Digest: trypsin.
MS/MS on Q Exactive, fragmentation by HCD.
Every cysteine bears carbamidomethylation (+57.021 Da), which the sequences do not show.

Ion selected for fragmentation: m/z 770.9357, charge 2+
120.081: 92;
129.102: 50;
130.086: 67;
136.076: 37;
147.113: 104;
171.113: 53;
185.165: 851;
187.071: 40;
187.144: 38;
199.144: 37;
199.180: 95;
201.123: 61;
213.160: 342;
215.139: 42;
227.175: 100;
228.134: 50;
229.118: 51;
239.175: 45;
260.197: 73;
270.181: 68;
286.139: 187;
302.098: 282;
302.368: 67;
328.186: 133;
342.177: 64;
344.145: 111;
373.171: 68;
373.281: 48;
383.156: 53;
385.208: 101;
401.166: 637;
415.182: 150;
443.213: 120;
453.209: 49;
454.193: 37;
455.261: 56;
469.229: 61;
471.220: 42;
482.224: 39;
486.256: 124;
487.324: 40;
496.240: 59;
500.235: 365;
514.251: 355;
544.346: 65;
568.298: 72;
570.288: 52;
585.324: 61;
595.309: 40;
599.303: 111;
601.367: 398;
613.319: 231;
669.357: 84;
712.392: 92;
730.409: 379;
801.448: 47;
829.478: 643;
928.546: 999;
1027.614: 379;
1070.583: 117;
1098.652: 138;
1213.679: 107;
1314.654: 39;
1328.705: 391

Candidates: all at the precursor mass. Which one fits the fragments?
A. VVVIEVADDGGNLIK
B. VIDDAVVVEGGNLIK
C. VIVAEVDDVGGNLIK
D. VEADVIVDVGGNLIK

The answer is B. Matching b and y ions: 7 for A, 19 for B, 8 for C and 10 for D.

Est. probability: 0.99
Annotation:
m/z 928.55: y9
m/z 185.17: a2
m/z 829.48: y8
m/z 401.17: internal DDAV
m/z 601.37: y6
m/z 1328.71: y13
m/z 730.41: y7
m/z 1027.61: y10
m/z 514.25: b5
m/z 213.16: b2
m/z 302.10: internal DDA
m/z 613.32: b6
m/z 286.14: internal DAV
m/z 415.18: internal IDDA
m/z 1098.65: y11
m/z 328.19: b3
m/z 486.26: a5
m/z 443.21: b4
m/z 344.15: internal IDD
m/z 1213.68: y12
m/z 147.11: y1
m/z 385.21: internal DAVV
m/z 227.18: internal LI
m/z 199.18: internal LI-CO
m/z 712.39: b7
m/z 260.20: y2
m/z 270.18: internal AVV
m/z 130.09: y1-NH3
m/z 544.35: y5
m/z 342.18: internal GGNL
m/z 201.12: internal ID-CO
m/z 585.32: a6
m/z 496.24: b5-H2O
m/z 171.11: internal AV
m/z 229.12: internal ID
m/z 129.10: y1-H2O
m/z 228.13: internal NL
m/z 373.28: y3
m/z 187.07: internal DA
m/z 595.31: b6-H2O
m/z 487.32: y4
m/z 199.14: internal VV